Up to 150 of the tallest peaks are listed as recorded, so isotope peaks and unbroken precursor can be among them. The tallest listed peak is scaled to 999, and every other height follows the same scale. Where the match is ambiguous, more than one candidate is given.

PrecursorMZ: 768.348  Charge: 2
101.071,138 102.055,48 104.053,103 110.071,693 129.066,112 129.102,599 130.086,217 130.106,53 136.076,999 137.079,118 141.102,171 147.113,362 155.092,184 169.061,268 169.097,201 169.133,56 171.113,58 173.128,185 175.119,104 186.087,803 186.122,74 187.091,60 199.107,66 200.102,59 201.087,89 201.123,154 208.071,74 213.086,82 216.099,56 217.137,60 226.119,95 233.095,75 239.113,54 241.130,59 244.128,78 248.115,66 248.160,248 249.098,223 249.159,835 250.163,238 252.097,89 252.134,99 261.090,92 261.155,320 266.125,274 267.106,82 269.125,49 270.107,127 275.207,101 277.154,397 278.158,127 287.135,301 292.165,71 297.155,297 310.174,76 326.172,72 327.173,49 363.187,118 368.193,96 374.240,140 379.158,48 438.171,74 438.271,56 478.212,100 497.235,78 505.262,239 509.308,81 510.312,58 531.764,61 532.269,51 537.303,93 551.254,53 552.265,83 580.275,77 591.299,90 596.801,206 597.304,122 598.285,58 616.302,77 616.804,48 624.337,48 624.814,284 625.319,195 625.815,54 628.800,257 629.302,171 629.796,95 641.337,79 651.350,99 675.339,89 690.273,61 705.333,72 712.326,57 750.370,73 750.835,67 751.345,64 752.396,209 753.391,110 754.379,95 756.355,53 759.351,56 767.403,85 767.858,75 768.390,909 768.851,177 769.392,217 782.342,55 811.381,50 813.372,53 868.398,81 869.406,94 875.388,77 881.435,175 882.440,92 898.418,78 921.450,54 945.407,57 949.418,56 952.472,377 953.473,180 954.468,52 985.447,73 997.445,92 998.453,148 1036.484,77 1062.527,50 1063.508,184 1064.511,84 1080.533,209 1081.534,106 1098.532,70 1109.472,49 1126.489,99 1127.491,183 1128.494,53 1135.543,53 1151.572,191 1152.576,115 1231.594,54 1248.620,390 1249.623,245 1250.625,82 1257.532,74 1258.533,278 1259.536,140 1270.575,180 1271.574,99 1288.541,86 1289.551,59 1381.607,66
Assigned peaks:
| m/z | ion |
|---|---|
| 147.113 | y_1 +K |
| 248.160 | y_2 +T |
| 363.187 | y_3 +D |
| 478.212 | y_4 +D |
| 591.299 | y_5 +L |
| 811.381 | y_7 +GY |
| 898.418 | y_8 +S |
| 985.447 | y_9 +S |
| 1098.532 | y_10 +L |
| 1270.575 | y_12 +GD |
| 266.125 | b_2 +HQ |
| 438.171 | b_4 +GD |
| 551.254 | b_5 +L |
| 782.342 | b_8 +SSG |
| 945.407 | b_9 +Y |
| 1288.541 | b_12 +LDD |
| 129.102 | y_1-H2O |
| 130.086 | y_1-NH3 |
| 1381.607 | y_13-NH3 |
| 248.115 | b_2-H2O |
| 249.098 | b_2-NH3 |
| 759.351 | parent-H2O^2 |
| 101.071 | Q immonium |
| 110.071 | H immonium |
| 136.076 | Y immonium |
| 130.106 | y_1-H2O 13C |
| 137.079 | Y immonium 13C |
| 1271.574 | y_12 13C |
| 1289.551 | b_12 13C |
Candidates, best first:
1) HQGDLSSGYLDDTK, 90%
Modifications: none
Monoisotopic mass: 1534.6900 Da
Intensity explained: 25%
Cleavages seen: 11 of 13
Protein's organism: Homo sapiens
Probably co-isolated: YLMEEDEDAYKK (2+, m/z 767.34): y_2 275.207, b_2 277.154, y_3 438.271, y_4 509.308, y_5 624.337, y_7 868.398, y_8 997.445, y_9 1126.489, y_10 1257.532

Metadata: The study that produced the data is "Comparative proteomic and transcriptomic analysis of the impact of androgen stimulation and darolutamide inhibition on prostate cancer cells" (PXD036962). The analysed material came from Homo sapiens. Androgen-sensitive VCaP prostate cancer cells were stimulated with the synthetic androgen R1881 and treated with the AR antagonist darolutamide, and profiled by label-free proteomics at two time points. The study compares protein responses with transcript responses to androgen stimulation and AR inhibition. Sample conditions: strain: VCaP; material: prostate cancer cell line. Proteins were cut into peptides with trypsin. Spectra from Q Exactive Plus, fragmentation method HCD.